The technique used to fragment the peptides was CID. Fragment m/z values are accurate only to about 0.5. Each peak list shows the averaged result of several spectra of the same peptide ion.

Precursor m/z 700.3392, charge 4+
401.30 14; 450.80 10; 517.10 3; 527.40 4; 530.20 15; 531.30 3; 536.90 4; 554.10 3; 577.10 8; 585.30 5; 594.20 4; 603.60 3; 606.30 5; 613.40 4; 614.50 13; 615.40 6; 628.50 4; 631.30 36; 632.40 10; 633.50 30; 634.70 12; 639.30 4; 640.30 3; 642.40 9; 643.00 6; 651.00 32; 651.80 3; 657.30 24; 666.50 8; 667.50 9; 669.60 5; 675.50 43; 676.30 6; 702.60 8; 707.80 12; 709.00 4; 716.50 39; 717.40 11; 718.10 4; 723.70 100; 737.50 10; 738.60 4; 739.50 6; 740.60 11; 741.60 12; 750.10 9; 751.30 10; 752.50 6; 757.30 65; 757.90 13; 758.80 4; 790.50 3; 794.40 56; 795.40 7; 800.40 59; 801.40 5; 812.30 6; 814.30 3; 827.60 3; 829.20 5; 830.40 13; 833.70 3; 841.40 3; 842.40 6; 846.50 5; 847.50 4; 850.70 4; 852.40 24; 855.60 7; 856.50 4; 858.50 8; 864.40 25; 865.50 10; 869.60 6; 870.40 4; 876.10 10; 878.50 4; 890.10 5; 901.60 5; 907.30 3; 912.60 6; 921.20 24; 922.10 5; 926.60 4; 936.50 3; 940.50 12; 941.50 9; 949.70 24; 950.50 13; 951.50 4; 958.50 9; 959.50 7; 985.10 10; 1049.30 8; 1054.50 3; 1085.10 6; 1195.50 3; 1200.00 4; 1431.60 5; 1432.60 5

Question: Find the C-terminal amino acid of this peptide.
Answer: Residue: arginine (R).

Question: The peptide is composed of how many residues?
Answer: A total of 27 residues.

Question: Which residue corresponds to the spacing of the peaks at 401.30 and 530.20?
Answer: The gap equals 128.90 and corresponds to glutamate (E), which has a residue mass of 129.04.

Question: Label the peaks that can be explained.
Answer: 401.30: y3 | 530.20: y4 | 531.30: y4 M+1 | 631.30: y5 | 651.00: b13^2 | 675.50: y13-H2O^2 | 707.80: b14-NH3^2 or b14-H2O^2 | 716.50: b14^2 | 750.10: y14^2 | 751.30: b7-H2O | 830.40: y7 | 842.40: y16^2 | 864.40: b17^2 | 921.20: b18^2 | 940.50: y9-H2O or b19-H2O^2 | 949.70: b19^2 | 958.50: y9 | 985.10: b20^2 | 1049.30: b21^2 | 1431.60: b14 | 1432.60: b14 M+1

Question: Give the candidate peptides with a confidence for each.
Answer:
  LLGSFNHGSMANAMPQALGAQATEPER, 0.99